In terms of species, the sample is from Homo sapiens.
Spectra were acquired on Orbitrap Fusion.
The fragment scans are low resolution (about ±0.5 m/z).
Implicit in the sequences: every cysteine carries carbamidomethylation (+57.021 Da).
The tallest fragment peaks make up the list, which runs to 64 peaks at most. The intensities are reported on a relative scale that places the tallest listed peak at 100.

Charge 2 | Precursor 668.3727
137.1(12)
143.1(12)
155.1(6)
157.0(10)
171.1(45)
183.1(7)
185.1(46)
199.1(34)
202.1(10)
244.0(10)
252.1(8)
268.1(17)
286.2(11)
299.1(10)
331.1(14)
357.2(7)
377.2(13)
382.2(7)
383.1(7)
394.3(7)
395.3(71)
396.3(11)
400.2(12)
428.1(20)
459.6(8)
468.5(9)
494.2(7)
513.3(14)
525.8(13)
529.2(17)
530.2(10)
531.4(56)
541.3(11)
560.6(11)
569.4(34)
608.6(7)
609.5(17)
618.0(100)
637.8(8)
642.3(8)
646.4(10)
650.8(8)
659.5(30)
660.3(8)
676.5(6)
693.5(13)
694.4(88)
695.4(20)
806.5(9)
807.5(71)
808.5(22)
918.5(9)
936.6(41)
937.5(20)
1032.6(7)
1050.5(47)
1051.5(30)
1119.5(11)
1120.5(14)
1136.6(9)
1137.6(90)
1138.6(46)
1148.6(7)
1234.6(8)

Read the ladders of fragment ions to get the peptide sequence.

Precursor at m/z 668.3727 and 2+, hence neutral mass 1334.731 Da.

Beginning at water plus a proton (19.018), read the y ions from the C-terminus:
y? 185.1: +166.1 = an unresolved gap
y? 395.3: +210.2 = tentatively L/I + P, order unknown
y? 531.4: +136.1 = an unresolved gap
y? 694.4: +163.0 = Y
y? 807.5: +113.1 = L/I
y? 936.6: +129.1 = E
y? 1050.5: +113.9 = N
y? 1137.6: +87.1 = S
y? 1234.6: +97.0 = P
What is left from the last y ion to MH+: 101.1 = T

b series, N-terminal residue first, counted from a proton (1.007):
b2 199.1: +198.1 = tentatively P + T, or V + V, order unknown
b3 286.2: +87.1 = S
b4 400.2: +114.0 = N
b5 529.2: +129.0 = E
b6 642.3: +113.1 = L/I

What the steps support is TPSNELY[136.1][210.2][166.1]; they leave the rest open. Leu and Ile weigh the same, so both are written L.

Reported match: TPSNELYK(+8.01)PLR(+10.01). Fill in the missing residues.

K(+8.01) accounts for the 136.1 gap (calc. 136.109).
PL accounts for the 210.2 gap (calc. 210.137).
R(+10.01) accounts for the 166.1 gap (calc. 166.109).
Peptide mass: 1334.731 Da (calculated).

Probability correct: 99%
Ion assignments:
618.0  y10++
1137.6  y9
694.4  y5
395.3  y3
807.5  y6
531.4  y4
1050.5  y8
185.1  y1
1138.6  y9 iso1
171.1  a2
936.6  y7
569.4  y9++
199.1  b2
1051.5  y8 iso1
659.5  precursor-H2O++
808.5  y6 iso1
937.5  y7 iso1
695.4  y5 iso1
529.2  b5
268.1  b3-H2O
1120.5  y9-NH3
513.3  y4-H2O
525.8  y8++
377.2  y3-H2O
400.2  b4
286.2  b3
396.3  y3 iso1
918.5  y7-H2O
1234.6  y10
642.3  b6
383.1  b4-NH3
382.2  b4-H2O
1032.6  y8-H2O
676.5  y5-H2O